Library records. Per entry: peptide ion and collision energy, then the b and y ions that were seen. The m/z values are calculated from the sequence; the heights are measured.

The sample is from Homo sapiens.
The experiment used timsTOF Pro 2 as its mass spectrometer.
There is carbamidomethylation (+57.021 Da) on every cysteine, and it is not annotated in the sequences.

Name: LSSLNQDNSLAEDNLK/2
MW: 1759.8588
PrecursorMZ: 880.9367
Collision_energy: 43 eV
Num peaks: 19
374.240 52 y3
401.239 100 b4
489.267 33 y4
515.282 34 b5
618.309 34 y5
643.341 51 b6
689.346 43 y6
802.430 33 y7
872.411 68 b8
889.463 50 y8
1003.505 59 y9
1072.527 24 b10
1118.532 20 y10
1143.564 57 b11
1246.591 9 y11
1360.634 47 y12
1473.718 16 y13
1560.750 18 y14
1614.761 14 b15

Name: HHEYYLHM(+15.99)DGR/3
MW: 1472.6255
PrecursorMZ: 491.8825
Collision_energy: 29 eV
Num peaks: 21
232.140 100 y2
275.125 39 b2
284.119 88 b4^2+
316.134 79 y5^2+
347.167 47 y3
372.677 61 y6^2+
404.168 55 b3
454.208 14 y7^2+
490.722 47 b7^2+
494.203 42 y4
535.740 47 y8^2+
567.231 52 b4
600.261 69 y9^2+
631.262 49 y5
668.791 45 y10^2+
730.294 46 b5
744.346 33 y6
843.378 54 b6
907.409 40 y7
1070.472 43 y8
1199.515 40 y9

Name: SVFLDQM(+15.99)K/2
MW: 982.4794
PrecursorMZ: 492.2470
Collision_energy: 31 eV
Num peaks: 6
294.148 19 y2
334.176 75 b3
422.207 75 y3
537.234 64 y4
650.318 100 y5
797.386 75 y6

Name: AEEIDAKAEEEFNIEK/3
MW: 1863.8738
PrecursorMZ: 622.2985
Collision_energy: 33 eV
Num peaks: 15
276.155 44 y2
443.214 56 b4
503.282 44 y4
618.809 81 y10^2+
650.351 16 y5
654.328 66 y11^2+
711.841 100 y12^2+
768.383 56 y13^2+
779.393 44 y6
832.904 56 y14^2+
897.426 36 y15^2+
1037.479 24 y8
1108.516 37 y9
1236.611 7 y10
1422.675 39 y12

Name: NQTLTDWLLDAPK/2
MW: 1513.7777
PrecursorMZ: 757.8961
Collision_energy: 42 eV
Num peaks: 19
243.109 53 b2
244.166 33 y2
315.203 34 y3
344.156 42 b3
430.230 48 y4
543.314 55 y5
558.288 44 b5
656.398 40 y6
673.315 19 b6
842.477 39 y7
859.394 43 b7
957.504 100 y8
1058.552 62 y9
1085.563 32 b9
1171.636 31 y10
1200.589 37 b10
1271.627 7 b11
1272.683 33 y11
1368.679 37 b12

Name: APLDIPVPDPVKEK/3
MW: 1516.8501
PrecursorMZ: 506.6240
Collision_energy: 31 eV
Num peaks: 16
397.208 61 b4
404.250 36 y3
406.729 39 y7^2+
503.319 33 y4
504.790 20 y9^2+
510.292 100 b5
600.372 64 y5
607.345 69 b6
706.413 22 b7
715.398 28 y6
723.914 40 y13^2+
803.466 33 b8
812.451 52 y7
911.520 23 y8
1008.572 26 y9
1121.656 13 y10

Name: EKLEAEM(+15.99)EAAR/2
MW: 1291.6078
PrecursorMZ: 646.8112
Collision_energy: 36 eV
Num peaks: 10
258.145 100 b2
371.229 45 b3
446.236 35 y4
593.271 31 y5
700.351 48 b6
722.314 27 y6
793.351 13 y7
922.393 43 y8
976.429 27 b8
1035.478 70 y9

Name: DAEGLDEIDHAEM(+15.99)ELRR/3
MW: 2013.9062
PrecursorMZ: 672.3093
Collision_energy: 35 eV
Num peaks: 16
316.114 36 b3
373.135 26 b4
444.304 30 y3
486.219 24 b5
529.264 71 y8^2+
573.347 73 y4
586.777 32 y9^2+
643.320 25 y10^2+
707.841 29 y11^2+
730.289 17 b7
765.354 64 y12^2+
821.896 100 y13^2+
850.407 50 y14^2+
914.928 33 y15^2+
1057.521 28 y8
1699.807 4 y14

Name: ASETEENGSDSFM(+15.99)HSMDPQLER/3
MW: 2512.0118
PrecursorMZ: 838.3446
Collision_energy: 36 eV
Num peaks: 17
288.119 28 b3
389.167 46 b4
518.209 43 b5
642.357 31 y5
647.252 56 b6
703.813 75 y11^2+
761.295 55 b7
804.843 61 y13^2+
848.359 85 y14^2+
876.869 54 y15^2+
933.891 89 y16^2+
975.456 38 y8
998.412 100 y17^2+
1062.933 45 y18^2+
1105.436 99 b20^2+
1113.457 32 y19^2+
1177.979 34 y20^2+

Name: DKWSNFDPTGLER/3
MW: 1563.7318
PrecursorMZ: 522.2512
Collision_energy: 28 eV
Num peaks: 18
237.637 20 y4^2+
244.129 39 b2
304.162 62 y2
336.687 87 y6^2+
389.680 54 b6^2+
417.246 36 y3
430.208 15 b3
467.735 31 y8^2+
474.267 12 y4
517.241 25 b4
575.315 25 y5
631.283 22 b5
631.296 39 b11^2+
672.367 100 y6
778.352 23 b6
787.394 28 y7
893.379 33 b7
934.463 14 y8

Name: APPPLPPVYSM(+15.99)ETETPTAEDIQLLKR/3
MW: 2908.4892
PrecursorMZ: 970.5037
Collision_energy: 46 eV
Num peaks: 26
416.298 53 y3
476.287 56 b5
529.382 51 y4
543.319 82 y9^2+
642.370 72 y11^2+
657.441 43 y5
692.893 81 y12^2+
757.415 100 y13^2+
769.461 27 b8
770.525 60 y6
885.552 90 y7
932.524 81 b9
1014.594 52 y8
1019.556 70 b10
1085.631 26 y9
1169.086 70 y20^2+
1186.679 10 y10
1217.612 84 y21^2+
1274.154 84 y22^2+
1283.732 51 y11
1322.681 79 y23^2+
1371.207 48 y24^2+
1384.779 19 y12
1419.733 34 y25^2+
1614.870 50 y14
1626.772 67 b15